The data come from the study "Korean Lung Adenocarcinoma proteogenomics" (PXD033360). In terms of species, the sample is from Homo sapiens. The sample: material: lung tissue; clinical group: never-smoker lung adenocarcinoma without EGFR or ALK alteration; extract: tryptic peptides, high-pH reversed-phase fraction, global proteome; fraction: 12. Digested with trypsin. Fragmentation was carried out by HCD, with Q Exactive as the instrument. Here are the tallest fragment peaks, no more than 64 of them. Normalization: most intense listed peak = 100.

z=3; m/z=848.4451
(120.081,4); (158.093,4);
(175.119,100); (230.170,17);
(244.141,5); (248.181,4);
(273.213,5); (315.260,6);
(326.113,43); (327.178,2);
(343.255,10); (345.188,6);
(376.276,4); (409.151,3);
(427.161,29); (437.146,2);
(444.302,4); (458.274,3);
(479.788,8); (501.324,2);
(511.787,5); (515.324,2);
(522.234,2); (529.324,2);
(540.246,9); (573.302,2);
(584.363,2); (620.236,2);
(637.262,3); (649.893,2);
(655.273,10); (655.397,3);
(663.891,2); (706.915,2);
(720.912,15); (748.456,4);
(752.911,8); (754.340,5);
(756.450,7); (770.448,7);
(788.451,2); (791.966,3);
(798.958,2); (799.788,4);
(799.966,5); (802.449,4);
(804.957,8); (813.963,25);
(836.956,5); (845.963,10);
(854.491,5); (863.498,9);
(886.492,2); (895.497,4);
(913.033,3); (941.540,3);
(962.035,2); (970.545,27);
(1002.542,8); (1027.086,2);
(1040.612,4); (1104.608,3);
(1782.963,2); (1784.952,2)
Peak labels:
175.119,y1 +R
326.113,y2 +C[Trioxidation]
427.161,y3 +T
540.246,y4 +L
655.273,y5 +D
754.340,y6 +V
343.255,b1 +[TMT6plex]-L
444.302,b2 +T
501.324,b3 +G
511.787,b7 2+
752.911,b12 2+
802.449,b13 2+ +V
845.963,b14 2+ +S
895.497,b15 2+ +V
1002.542,b17 2+ +VD
158.093,y1-NH3
409.151,y3-H2O
522.234,y4-H2O
637.262,y5-H2O
584.363,b4-CH4SO
655.397,b5-CH4SO
1104.608,b8-NH3
836.956,b14-H2O 2+
886.492,b15-H2O 2+
315.260,a1
120.081,imm. F
230.170,tag ion
Best match: [TMT6plex]-LTGM[Oxidation]AFRVPTANVSVVDLTC[Trioxidation]R - good, 90%
Modified residues: a TMT 6/10/11-plex tag on the N-terminus, oxidation on M4 and trioxidation on C20
Molecular formula: C105[13C]4H184N29[15N]O35S2
Intensity explained: 61%
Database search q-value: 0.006
From protein: Glyceraldehyde-3-phosphate dehydrogenase (GAPDH, P04406)
Protein's organism: Homo sapiens
Precursor neutral mass: 2542.313 Da
Order not shown by the fragments: M4-R7, V8-N12